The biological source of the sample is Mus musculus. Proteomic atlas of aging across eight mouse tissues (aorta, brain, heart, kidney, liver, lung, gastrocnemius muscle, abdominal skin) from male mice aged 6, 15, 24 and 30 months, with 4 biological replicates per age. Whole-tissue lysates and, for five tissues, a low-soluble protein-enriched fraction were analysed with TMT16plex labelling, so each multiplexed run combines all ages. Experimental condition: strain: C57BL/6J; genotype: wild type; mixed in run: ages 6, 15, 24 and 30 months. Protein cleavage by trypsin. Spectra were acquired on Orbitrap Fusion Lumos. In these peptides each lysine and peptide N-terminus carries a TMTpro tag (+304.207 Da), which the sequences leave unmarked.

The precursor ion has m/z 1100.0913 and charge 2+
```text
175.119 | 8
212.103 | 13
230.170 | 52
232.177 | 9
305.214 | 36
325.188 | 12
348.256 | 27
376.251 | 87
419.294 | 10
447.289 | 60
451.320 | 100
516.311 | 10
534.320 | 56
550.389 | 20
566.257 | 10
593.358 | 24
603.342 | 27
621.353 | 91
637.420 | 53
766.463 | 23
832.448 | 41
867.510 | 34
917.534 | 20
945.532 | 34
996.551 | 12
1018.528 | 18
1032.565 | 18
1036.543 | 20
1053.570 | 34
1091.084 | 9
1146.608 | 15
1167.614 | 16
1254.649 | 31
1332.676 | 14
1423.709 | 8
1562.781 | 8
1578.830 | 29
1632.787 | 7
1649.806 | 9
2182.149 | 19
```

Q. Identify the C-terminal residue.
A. The residue is lysine (K).

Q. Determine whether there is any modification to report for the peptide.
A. No reportable modification.

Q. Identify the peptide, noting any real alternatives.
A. AASSPNLSNGETESVK
Assignment confidence: 99%

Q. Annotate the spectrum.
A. 451.32 is y1 +K, 550.39 is y2 +V, 637.42 is y3 +S, 766.46 is y4 +E, 867.51 is y5 +T, 996.55 is y6 +E, 1053.57 is y7 +G, 1167.61 is y8 +N, 1254.65 is y9 +S, 1578.83 is y12 +PNL, 376.25 is b1 +A, 447.29 is b2 +A, 534.32 is b3 +S, 621.35 is b4 +S, 832.45 is b6 +PN, 945.53 is b7 +L, 1032.57 is b8 +S, 1146.61 is b9 +N, 1332.68 is b11 +GE, 1649.81 is b14 +TES, 1036.54 is y7-NH3, 516.31 is b3-H2O, 603.34 is b4-H2O, 348.26 is a1, 419.29 is a2, 593.36 is a4, 917.53 is a7, 1091.08 is p-H2O²⁺, 212.10 is int PN, 325.19 is int PNL, 305.21 is tag ion